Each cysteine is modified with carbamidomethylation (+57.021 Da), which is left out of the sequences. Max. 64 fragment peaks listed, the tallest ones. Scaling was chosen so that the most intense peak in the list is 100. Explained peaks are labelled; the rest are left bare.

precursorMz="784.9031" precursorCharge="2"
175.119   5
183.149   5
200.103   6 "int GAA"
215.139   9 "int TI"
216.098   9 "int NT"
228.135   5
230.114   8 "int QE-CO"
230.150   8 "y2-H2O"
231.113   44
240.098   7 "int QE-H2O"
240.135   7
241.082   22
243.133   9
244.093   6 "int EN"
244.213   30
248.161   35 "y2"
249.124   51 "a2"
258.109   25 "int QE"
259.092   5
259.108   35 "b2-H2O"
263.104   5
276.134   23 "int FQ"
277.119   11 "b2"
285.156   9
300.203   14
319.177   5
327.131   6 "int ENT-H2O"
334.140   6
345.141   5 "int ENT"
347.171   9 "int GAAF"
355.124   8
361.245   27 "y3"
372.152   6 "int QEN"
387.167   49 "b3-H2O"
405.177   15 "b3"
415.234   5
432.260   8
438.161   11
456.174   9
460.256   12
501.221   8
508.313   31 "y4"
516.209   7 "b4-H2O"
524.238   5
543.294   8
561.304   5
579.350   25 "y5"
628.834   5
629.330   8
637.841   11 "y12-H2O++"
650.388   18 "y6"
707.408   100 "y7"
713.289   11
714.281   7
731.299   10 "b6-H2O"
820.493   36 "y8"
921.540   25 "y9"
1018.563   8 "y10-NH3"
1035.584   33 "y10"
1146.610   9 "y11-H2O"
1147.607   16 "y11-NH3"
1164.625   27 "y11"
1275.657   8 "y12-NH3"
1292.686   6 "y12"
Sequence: EFQENTIGAAFLTK
ID confidence: 0.99
Formula: C71H109N17O23; Intensity explained: 72%; Cleavages seen: 11 of 13; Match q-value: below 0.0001; Source protein: Rab family GTPase (EHI_026420, A0A8U0WPF5); Location: 35-48; Order taken from the database: E1-F2, T13-K14

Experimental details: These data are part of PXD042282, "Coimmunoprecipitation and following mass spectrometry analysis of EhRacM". The biological source of the sample is Entamoeba histolytica HM-1:IMSS. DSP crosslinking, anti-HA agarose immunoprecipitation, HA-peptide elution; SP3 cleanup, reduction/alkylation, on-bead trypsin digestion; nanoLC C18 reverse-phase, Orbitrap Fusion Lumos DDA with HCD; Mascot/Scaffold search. Sample details: strain: HM-1:IMSS; material: trophozoites; genotype: HA-EhRacM overexpression; treatment: DSP crosslinking; medium: BIS medium; extract: anti-HA co-immunoprecipitation eluate. The peptides result from digestion with trypsin. Data were collected on Orbitrap Fusion Lumos.